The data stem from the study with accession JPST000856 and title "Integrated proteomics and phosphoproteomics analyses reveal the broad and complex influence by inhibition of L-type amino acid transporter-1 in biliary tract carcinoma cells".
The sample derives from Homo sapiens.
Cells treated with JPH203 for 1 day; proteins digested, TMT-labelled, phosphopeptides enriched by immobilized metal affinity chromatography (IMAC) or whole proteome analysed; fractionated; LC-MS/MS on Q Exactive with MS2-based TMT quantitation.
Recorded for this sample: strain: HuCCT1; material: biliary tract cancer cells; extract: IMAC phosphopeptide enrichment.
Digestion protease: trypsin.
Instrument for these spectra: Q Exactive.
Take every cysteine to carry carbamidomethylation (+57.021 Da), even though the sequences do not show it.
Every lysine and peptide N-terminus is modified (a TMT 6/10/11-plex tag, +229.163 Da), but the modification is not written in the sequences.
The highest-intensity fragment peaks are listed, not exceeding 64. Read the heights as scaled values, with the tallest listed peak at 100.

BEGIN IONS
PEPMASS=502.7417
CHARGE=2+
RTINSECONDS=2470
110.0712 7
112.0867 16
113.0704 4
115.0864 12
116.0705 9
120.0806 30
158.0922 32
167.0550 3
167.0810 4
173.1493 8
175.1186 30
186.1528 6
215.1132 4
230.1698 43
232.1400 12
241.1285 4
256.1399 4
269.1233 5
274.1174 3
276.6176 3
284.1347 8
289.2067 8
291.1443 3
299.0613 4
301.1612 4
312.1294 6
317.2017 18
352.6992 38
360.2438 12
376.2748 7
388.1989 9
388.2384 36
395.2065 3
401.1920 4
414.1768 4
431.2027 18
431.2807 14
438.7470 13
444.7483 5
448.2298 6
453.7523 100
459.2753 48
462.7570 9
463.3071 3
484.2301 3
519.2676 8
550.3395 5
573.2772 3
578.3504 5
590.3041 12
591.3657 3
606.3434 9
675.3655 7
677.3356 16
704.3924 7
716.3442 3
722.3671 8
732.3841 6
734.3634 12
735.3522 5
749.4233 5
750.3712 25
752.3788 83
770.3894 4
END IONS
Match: SAAFS(+79.97)GR (prob. 0.99)
PTMs: phosphorylation on S5; Mass error: -0.3 ppm; Share of listed intensity explained: 54%
Assigned peaks: 112.0867 -> immonium R-NH3 | 120.0806 -> immonium F | 158.0922 -> y1-NH3 | 175.1186 -> y1 | 215.1132 -> y2-NH3 | 230.1698 -> cleaved tag | 232.1400 -> y2 | 289.2067 -> a1 | 301.1612 -> y3-H3PO4 | 317.2017 -> b1 | 360.2438 -> a2 | 388.2384 -> b2 | 431.2807 -> a3 | 448.2298 -> y4-H3PO4 | 453.7523 -> prec-H3PO4^2 | 459.2753 -> b3 | 519.2676 -> y5-H3PO4 | 578.3504 -> a4 | 590.3041 -> y6-H3PO4 | 606.3434 -> b4 | 675.3655 -> b5-H3PO4 | 732.3841 -> b6-H3PO4